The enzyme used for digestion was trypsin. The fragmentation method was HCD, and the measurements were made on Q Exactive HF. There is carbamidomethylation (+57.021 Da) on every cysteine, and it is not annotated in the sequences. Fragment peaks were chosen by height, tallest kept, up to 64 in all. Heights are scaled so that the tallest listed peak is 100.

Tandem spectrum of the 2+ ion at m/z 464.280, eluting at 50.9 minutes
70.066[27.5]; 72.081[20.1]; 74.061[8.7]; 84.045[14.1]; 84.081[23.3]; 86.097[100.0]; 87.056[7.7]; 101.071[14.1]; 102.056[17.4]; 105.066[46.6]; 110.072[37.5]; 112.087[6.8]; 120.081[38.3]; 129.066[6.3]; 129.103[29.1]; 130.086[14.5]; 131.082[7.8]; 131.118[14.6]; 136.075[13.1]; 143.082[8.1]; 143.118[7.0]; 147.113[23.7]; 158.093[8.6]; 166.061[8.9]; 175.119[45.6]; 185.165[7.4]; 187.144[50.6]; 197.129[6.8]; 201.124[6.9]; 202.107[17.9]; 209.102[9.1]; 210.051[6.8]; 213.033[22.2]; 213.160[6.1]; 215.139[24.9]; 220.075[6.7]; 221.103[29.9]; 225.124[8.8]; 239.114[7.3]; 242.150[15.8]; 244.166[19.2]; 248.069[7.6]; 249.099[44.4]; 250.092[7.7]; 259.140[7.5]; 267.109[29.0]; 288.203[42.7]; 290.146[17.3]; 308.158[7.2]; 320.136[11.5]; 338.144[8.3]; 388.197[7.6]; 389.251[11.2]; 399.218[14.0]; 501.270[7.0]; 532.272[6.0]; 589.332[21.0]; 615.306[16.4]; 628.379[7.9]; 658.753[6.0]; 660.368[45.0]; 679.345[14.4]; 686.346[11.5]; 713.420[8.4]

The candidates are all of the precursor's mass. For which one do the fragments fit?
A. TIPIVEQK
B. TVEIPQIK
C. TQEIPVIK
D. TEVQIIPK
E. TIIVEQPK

Option E: TIIVEQPK. b and y ion matches: 3 for A, 2 for B, 1 for C, 2 for D and 5 for E.

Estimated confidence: 98%
Identified fragments: immonium P 70.066 | immonium V 72.081 | a1 74.061 | immonium E-H2O 84.045 | immonium K-NH3 84.081 | immonium L/I 86.097 | immonium Q 101.071 | immonium E 102.056 | y1-H2O 129.103 | y1-NH3 130.086 | y1 147.113 | a2 187.144 | b2-H2O 197.129 | b2 215.139 | y2 244.166 | y4 501.270 | y6 713.420